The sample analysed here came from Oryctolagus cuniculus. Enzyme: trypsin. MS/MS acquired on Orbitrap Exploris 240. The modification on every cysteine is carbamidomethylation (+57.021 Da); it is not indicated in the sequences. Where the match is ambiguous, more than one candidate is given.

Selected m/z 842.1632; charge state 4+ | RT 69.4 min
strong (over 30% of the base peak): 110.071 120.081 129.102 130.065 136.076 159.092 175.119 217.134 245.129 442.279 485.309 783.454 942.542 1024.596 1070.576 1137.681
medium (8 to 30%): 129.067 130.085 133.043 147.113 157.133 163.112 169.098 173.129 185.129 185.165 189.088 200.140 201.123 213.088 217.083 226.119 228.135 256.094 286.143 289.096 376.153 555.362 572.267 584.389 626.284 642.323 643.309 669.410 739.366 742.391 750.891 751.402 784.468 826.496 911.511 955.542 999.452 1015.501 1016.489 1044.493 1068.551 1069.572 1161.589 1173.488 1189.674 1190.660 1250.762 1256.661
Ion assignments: 175.119 [y1], 442.279 [y4], 555.362 [y5], 669.410 [y6], 783.454 [y7], 911.511 [y8], 1024.596 [y9], 1137.681 [y10], 1250.762 [y11], 1068.551 [y19^2], 1161.589 [y20^2], 217.083 [b2], 572.267 [b6], 643.309 [b7], 1044.493 [b10], 256.094 [b3-18], 626.284 [b7-17], 739.366 [b8-17], 189.088 [a2], 1016.489 [a10], 129.067 [int(GA)], 157.133 [int(LA-28)], 169.098 [int(PA)], 185.129 [int(LA)], 200.140 [int(NL-28)], 228.135 [int(NL)], 289.096 [int(CQ)], 110.071 [imm(H)], 120.081 [imm(F)], 133.043 [imm(C(cam))], 159.092 [imm(W)]
Peptide candidates: {"DTGANLAICQWGFDDEANHLLLQNNLPAVR": "90%"}
Elemental formula: C146H225N43O47S
Error: -0.6 ppm
Share of listed intensity explained: 53%
Bonds covered: 14 of 29
From protein: T-complex protein 1 subunit epsilon (CCT5, G1TMS5)
Observed mass: 3364.624 Da